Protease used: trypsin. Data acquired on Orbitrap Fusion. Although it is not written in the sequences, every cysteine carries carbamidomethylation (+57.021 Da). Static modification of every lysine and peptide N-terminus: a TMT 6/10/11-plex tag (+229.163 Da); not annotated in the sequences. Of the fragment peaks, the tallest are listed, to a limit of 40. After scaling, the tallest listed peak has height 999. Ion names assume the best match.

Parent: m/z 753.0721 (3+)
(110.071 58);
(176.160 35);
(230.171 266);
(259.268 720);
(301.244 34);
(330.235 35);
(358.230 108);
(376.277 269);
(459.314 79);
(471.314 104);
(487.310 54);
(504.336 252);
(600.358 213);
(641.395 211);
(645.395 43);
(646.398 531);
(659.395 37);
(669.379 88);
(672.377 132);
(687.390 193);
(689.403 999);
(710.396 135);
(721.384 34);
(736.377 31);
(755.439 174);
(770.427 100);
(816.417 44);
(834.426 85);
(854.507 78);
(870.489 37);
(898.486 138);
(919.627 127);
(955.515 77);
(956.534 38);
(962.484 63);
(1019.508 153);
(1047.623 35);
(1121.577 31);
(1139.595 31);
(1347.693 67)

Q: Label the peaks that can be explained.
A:
* 376.277 = y1
* 504.336 = y2
* 641.395 = y3
* 755.439 = y4
* 854.507 = y5
* 358.230 = b1
* 471.314 = b2
* 600.358 = b3
* 687.390 = b4
* 834.426 = b5
* 962.484 = b6
* 1019.508 = b7
* 487.310 = y2-NH3
* 669.379 = b4-H2O
* 770.427 = b5-CH4SO
* 816.417 = b5-H2O
* 898.486 = b6-CH4SO
* 1139.595 = b9-CH4SO
* 330.235 = a1
* 659.395 = a4
* 110.071 = H immonium
* 230.171 = tag ion

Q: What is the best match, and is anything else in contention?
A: QLESM[Oxidation]QGPSVTVNHQK
Match probability: 99%

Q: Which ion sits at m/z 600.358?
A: That's b3 at m/z 600.358, in other words the first 3 residues (QLE), charge 1+.

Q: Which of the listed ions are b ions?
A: b1, b2, b3, b4, b5, b6 and b7.